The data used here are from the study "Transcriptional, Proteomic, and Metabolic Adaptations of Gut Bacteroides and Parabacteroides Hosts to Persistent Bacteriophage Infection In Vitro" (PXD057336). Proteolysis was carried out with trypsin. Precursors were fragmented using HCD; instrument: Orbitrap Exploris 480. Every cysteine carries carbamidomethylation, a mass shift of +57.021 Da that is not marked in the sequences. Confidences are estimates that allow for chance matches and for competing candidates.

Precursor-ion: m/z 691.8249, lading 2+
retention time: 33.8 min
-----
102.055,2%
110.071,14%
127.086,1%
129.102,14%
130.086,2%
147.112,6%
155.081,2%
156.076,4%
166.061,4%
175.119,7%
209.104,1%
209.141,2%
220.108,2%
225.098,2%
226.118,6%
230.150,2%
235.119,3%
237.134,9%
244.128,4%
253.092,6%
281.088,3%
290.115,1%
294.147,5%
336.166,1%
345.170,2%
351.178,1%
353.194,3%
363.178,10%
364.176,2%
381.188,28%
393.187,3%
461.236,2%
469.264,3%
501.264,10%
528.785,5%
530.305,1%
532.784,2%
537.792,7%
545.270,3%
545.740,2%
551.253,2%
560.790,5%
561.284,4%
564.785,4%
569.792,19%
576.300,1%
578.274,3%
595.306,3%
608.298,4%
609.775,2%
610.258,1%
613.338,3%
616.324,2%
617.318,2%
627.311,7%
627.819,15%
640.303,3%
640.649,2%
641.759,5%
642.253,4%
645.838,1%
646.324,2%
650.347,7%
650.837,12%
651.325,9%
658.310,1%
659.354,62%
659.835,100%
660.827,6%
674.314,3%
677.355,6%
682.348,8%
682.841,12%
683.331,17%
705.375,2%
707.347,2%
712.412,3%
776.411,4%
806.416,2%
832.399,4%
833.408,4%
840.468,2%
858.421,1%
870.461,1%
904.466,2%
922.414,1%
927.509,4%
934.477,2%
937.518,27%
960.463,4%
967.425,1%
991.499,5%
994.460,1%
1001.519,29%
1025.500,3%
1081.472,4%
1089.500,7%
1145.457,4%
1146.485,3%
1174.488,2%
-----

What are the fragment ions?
[(175.12, "y1+ +R"), (530.31, "y5+"), (776.41, "y7+ +VM(ox)"), (904.47, "y8+ +Q"), (1001.52, "y9+ +P"), (501.26, "y9++"), (569.79, "y10++ +H"), (627.31, "y11++ +D"), (613.34, "y6-CH4SO+"), (712.41, "y7-CH4SO+"), (840.47, "y8-CH4SO+"), (937.52, "y9-CH4SO+"), (469.26, "y9-CH4SO++"), (537.79, "y10-CH4SO++"), (561.28, "y10-NH3++"), (595.31, "y11-CH4SO++"), (102.06, "a1+"), (110.07, "imm(H)")]

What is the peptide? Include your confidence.
EDHPQVM(ox)NAAVR
Assignment confidence: confident

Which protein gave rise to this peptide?
V-type sodium pump subunit B (ntpB, A0A173V272, Parabacteroides distasonis), residues 350 to 361; the same sequence is also encoded elsewhere (other genes: 1).

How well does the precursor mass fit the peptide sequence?
Since the calculated m/z is 691.8277, the error works out to -4.0 ppm.

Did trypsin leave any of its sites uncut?
No.